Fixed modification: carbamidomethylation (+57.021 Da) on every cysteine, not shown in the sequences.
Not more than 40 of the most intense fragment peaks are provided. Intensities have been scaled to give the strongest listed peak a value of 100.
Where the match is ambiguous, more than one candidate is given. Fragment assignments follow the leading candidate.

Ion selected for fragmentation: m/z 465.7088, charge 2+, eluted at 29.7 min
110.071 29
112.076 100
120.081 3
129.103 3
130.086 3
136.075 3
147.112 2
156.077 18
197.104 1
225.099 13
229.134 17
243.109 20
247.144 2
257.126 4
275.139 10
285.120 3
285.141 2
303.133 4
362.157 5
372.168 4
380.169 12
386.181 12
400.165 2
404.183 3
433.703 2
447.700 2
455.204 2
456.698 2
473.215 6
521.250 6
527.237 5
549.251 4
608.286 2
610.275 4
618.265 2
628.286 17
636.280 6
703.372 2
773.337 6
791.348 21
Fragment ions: 110.071 imm H; 112.076 a1; 120.081 imm F; 136.075 imm Y; 156.077 y1; 225.099 y2-H2O; 243.109 y2; 275.139 a2; 285.120 b2-H2O; 303.133 b2; 362.157 y3-H2O; 372.168 internal FHS; 380.169 y3; 386.181 internal TFH; 404.183 b3; 473.215 internal TFHS; 527.237 y4; 549.251 internal YTFH; 610.275 y5-H2O; 628.286 y5; 773.337 y6-H2O; 791.348 y6
Peptide call: [Acetyl]-PYTFHSH (confidence 99%)
Molecular formula: C44H55N11O12; Error: -0.1 ppm; Matched intensity: 83%; Bonds covered: 6 of 6; Organism: Homo sapiens; Precursor neutral mass: 929.403 Da; Order not shown by the fragments: none

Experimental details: The sample analysed here came from Homo sapiens. Fragmentation by HCD.